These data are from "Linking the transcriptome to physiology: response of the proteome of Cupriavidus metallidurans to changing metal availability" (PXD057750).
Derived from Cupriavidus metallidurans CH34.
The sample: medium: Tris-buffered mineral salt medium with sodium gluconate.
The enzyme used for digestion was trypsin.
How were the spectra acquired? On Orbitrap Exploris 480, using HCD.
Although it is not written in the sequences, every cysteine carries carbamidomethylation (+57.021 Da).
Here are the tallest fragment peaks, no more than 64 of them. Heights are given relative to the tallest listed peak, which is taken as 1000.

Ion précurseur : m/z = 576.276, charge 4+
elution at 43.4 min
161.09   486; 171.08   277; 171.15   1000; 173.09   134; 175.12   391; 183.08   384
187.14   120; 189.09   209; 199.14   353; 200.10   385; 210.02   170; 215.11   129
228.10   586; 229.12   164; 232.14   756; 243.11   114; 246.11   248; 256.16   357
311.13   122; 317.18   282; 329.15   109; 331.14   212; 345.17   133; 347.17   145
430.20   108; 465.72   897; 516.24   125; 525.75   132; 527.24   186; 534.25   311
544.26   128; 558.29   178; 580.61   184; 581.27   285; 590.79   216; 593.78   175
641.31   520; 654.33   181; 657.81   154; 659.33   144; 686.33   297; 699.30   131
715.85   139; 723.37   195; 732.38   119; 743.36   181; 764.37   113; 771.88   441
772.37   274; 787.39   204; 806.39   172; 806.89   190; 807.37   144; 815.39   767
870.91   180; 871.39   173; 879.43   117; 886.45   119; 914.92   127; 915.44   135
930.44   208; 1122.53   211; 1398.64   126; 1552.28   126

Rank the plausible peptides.
TSGVEAQSGGFTIHPNTDRN[+0.9840]GR [99%]

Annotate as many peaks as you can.
465.72 y8++ | 815.39 y15++ | 232.14 y2+ | 228.10 b3-H2O+ | 641.31 y11++ | 161.09 a2+ | 771.88 y14++ | 175.12 y1+ | 200.10 internal-AQ | 534.25 y9++ | 686.33 y19+++ | 317.18 a4+ | 171.08 b2-H2O+ | 246.11 b3+ | 590.79 y10++ | 189.09 b2+ | 930.44 y8+ | 806.89 y15-NH3++ | 527.24 b6-H2O+ | 743.36 y13++ | 870.91 y16-NH3++ | 806.39 y15-H2O++ | 229.12 internal-VE | 347.17 y3+ | 345.17 b4+ | 525.75 y9-NH3++ | 699.30 internal-PNTDRN[+0.9840] | 215.11 y2-NH3+ | 914.92 y17++ | 879.43 y16++

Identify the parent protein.
Periplasmic or secreted protein (Rmet_2793, Q1LJL0), residues 78 to 99.